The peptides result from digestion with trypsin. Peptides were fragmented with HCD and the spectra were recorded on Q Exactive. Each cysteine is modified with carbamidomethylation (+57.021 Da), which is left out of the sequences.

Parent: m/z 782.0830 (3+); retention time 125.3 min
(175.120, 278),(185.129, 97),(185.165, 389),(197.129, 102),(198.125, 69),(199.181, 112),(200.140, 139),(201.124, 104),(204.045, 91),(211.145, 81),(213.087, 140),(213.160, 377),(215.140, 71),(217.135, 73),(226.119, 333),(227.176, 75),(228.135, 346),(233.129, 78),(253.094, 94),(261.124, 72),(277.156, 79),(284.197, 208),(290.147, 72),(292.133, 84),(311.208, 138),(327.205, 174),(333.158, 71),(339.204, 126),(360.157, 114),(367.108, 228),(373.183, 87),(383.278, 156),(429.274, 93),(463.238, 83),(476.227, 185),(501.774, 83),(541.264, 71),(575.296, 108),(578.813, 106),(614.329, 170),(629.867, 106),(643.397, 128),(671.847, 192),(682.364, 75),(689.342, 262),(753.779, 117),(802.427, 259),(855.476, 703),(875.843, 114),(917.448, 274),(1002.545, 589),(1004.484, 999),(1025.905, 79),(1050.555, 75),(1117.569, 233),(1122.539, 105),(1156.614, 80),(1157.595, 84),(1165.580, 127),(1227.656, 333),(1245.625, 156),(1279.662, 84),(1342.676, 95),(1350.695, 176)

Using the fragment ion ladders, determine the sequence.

The precursor ion at m/z 782.0830 carries charge 3+, so its neutral mass is 2343.227 Da.

y ions: C-terminus first, starting mass water plus a proton (19.018):
y1 175.120: +156.102 = R
y2 290.147: +115.027 = D
y3 476.227: +186.080 = W
y4 575.296: +99.069 = V
y5 689.342: +114.046 = N
y6 802.427: +113.085 = L/I
y7 917.448: +115.021 = D
y8 1004.484: +87.036 = S
y9 1117.569: +113.085 = L/I
y 1245.625: +128.056 = possibly Q, or A + G (order not shown)
y 1342.676: +97.051 = P
Interval from the last y ion to the full peptide (MH+): 1001.56 = a gap, not read here

b series, N-terminal residue first, counted from a proton (1.007):
b2 227.176: +226.169 = tentatively L/I + L/I
b3 383.278: +156.102 = R
b5 643.397: +260.119 = possibly L/I + M(+15.99), or P + Y (order not shown)
b7 855.476: +212.079 = possibly D + P (order not shown)
b8 1002.545: +147.069 = F
b10 1156.614: +154.069 = possibly G + P (order not shown)
b11 1227.656: +71.042 = A

Given the precursor mass, the b ion at 1156.614 and the y ion at 1245.625 break bonds that are 57.00 apart: G

Putting the steps together: <226.169>R<260.119><212.079>FPGALSDLNVWDR. This is not a full sequence. L = Leu or Ile.

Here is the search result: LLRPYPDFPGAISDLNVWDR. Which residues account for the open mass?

LL weighs 226.168, for the gap of 226.169.
PY weighs 260.116, for the gap of 260.119.
PD weighs 212.080, for the gap of 212.079.
Calculated mass 2343.201 Da; observed 2343.227 Da.

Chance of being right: 99%
Peak identities: 175.120: y1, 185.129: int(AI), 199.181: a2, 200.140: int(LN-CO), 201.124: int(IS), 213.087: int(PD), 226.119: int(PGA), 227.176: b2, 228.135: int(LN), 233.129: int(PY-CO), 261.124: int(PY), 290.147: y2, 327.205: int(LNV), 339.204: int(PGAI), 360.157: int(PDF), 383.278: b3, 476.227: y3, 501.774: b8++, 541.264: int(PGAISD), 575.296: y4, 578.813: b10++, 614.329: b11++, 643.397: b5, 671.847: y12++, 689.342: y5, 802.427: y6, 855.476: b7, 917.448: y7, 1002.545: b8, 1004.484: y8, 1117.569: y9, 1156.614: b10, 1227.656: b11, 1245.625: y11, 1342.676: y12